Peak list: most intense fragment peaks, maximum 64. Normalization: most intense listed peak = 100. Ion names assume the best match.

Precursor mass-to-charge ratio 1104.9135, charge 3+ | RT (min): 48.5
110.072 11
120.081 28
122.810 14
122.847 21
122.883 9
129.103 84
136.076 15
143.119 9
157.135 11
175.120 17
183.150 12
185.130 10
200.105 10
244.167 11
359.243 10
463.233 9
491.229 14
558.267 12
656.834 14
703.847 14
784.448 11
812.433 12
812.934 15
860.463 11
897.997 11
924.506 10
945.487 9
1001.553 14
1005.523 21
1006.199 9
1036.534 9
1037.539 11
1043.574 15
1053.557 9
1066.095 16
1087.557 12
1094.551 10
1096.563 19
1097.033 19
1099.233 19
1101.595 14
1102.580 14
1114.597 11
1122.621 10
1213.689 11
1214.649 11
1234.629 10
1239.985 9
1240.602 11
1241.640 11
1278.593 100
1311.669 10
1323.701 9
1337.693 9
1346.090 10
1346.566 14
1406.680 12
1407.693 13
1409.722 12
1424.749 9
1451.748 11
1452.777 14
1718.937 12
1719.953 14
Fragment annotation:
175.120 → y1
558.267 → y4
1278.593 → y10
1406.680 → y11
703.847 → y11 2+
1001.553 → y18 2+
1094.551 → y20 2+
185.130 → b2
1240.602 → b12
1311.669 → b13
1424.749 → b14
812.433 → b17 2+
1407.693 → b14-NH3
1718.937 → b18-H2O
860.463 → b18-NH3 2+
945.487 → b20-NH3 2+
1114.597 → b23-NH3 2+
157.135 → a2
1099.233 → precursor-NH3 3+
200.105 → AAG internal
136.076 → imm Y
812.934 → b17 2+ isotope
1719.953 → b18-H2O isotope
ID: ALDEGALGERLDAIAAGIGLKPIMYSEYGYR
Assignment confidence: probable
Elemental formula: C148H234N38O46S
Theoretical neutral mass: 3311.6860 Da
Intensity explained: 39%
Bonds covered: 10 of 30
Neutral mass: 3311.719 Da
Stretches of unproven order: A1-L2, D3-L11, A15-G17, I18-L20, P22-E27, Y28-Y30

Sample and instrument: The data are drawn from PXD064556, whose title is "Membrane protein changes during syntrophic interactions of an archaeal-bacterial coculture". Organisms in this study: Nitratidesulfovibrio vulgaris str. Hildenborough and Methanococcus maripaludis S2. The sample: material: whole cells; medium: CCMA medium, anaerobic, 37 °C; time: stationary phase. Peptides were generated by digestion with trypsin. Mass spectrometer Orbitrap Exploris 480, fragmentation HCD.